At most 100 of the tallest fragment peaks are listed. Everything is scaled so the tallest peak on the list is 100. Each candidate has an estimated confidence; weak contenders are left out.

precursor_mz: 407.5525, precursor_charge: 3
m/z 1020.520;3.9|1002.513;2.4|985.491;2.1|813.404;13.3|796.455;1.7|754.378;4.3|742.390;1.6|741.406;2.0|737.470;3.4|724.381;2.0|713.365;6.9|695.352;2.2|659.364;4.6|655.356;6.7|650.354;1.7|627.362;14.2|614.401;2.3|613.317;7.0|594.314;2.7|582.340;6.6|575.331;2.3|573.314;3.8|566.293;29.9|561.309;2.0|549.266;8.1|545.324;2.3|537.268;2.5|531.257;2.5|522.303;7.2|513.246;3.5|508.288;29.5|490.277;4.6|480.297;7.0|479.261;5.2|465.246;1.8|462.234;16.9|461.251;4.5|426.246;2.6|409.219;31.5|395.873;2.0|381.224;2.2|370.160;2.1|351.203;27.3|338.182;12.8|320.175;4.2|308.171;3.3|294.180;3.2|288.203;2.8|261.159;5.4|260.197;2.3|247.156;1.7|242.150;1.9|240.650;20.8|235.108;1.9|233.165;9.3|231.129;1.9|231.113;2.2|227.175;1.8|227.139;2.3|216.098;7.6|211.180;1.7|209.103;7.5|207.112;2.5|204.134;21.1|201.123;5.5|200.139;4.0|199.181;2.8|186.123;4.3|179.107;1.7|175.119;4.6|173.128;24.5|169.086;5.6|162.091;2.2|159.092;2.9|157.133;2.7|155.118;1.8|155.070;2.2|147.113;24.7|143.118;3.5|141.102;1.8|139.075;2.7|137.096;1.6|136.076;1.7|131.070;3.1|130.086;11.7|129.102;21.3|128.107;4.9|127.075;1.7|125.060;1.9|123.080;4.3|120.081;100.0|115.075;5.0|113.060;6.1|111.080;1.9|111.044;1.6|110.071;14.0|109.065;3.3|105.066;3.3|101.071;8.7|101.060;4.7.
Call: SLHAVFSQFGK - high
PTMs: none
Precursor error: +0.6 ppm
Matched intensity: 67%
Bond coverage: 9 of 10
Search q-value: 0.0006
Explained peaks: 147.113 y(1) +K | 204.134 y(2) +G | 351.203 y(3) +F | 479.261 y(4) +Q | 566.293 y(5) +S | 713.365 y(6) +F | 1020.520 y(9) +HAV | 201.123 b(2) +SL | 338.182 b(3) +H | 409.219 b(4) +A | 508.288 b(5) +V | 655.356 b(6) +F | 742.390 b(7) +S | 129.102 y(1)-H2O | 130.086 y(1)-NH3 | 186.123 y(2)-H2O | 461.251 y(4)-H2O | 462.234 y(4)-NH3 | 549.266 y(5)-NH3 | 695.352 y(6)-H2O | 1002.513 y(9)-H2O | 320.175 b(3)-H2O | 490.277 b(5)-H2O | 724.381 b(7)-H2O | 173.128 a(2) | 381.224 a(4) | 627.362 a(6) | 207.112 internal FS-CO | 209.103 internal HA | 216.098 internal SQ | 235.108 internal FS | 308.171 internal HAV | 101.071 immonium Q | 110.071 immonium H | 120.081 immonium F

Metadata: Derived from Nicotiana benthamiana. Sample conditions: material: leaf nuclear fractions and isolated Cajal bodies; extract: fluorescence-activated sorted nuclei and particles, crosslink reversed; method: label-free, Orbitrap Exploris 480, top20 HCD; pooled peak list. The proteins were cleaved with trypsin. These are deconvoluted peaks, so an ion of higher charge, the precursor included, can appear at its 1+ m/z.